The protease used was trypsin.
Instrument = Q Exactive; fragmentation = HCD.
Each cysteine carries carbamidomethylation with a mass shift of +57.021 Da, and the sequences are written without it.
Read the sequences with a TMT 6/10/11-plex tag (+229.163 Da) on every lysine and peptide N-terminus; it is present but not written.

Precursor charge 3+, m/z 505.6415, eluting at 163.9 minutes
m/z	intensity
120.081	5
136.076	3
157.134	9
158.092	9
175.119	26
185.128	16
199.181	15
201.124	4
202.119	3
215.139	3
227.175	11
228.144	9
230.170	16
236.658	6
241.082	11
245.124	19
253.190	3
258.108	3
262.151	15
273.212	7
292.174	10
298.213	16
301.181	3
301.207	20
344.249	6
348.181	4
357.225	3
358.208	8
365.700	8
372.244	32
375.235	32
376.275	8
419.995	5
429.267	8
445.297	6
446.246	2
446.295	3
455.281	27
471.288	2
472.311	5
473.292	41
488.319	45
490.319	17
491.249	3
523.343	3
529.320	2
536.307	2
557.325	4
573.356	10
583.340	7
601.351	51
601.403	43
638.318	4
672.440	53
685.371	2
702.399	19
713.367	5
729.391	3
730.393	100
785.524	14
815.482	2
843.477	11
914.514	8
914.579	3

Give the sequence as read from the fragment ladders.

Precursor record: m/z 505.6415 | charge 3+ | neutral mass 1513.903 Da.

y series (read from the C-terminus; start 19.018, water plus a proton):
y1 175.119: +156.101 = R
y2 262.151: +87.032 = S
y3 375.235: +113.084 = L/I
y4 488.319: +113.084 = L/I
y5 601.403: +113.084 = L/I
y6 672.440: +71.037 = A
y7 785.524: +113.084 = L/I
From the final y ion to the full peptide (MH+): 729.39 = residues not identified by this step

Take a proton (1.007) as the start and read the b series from the N-terminus:
b1 301.207: +300.200 = A with the terminal +229.16
b2 372.244: +71.037 = A
b3 473.292: +101.048 = T
b4 601.351: +128.059 = Q
b5 730.393: +129.042 = E
b6 843.477: +113.084 = L/I
b7 914.514: +71.037 = A

For the matched peptide, AATQELALLISR, the calculated mass is 1513.903 Da. These steps cannot tell L from I.

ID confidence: 99%
Fragment annotation: [(157.13, "internal LA-CO"), (158.09, "y_1-NH3"), (175.12, "y_1"), (185.13, "internal LA"), (199.18, "internal LL-CO"), (201.12, "internal IS"), (227.18, "internal LL"), (230.17, "tag ion"), (245.12, "y_2-NH3"), (258.11, "internal QE"), (262.15, "y_2"), (273.21, "a_1"), (298.21, "internal LAL"), (301.21, "b_1"), (344.25, "a_2"), (357.23, "y_3-H2O"), (358.21, "y_3-NH3"), (372.24, "b_2"), (375.24, "y_3"), (445.30, "a_3"), (455.28, "b_3-H2O"), (471.29, "y_4-NH3"), (473.29, "b_3"), (488.32, "y_4"), (573.36, "a_4"), (583.34, "b_4-H2O"), (601.35, "b_4"), (601.40, "y_5"), (672.44, "y_6"), (702.40, "a_5"), (713.37, "b_5-NH3"), (730.39, "b_5"), (785.52, "y_7"), (815.48, "a_6"), (843.48, "b_6"), (914.51, "b_7")]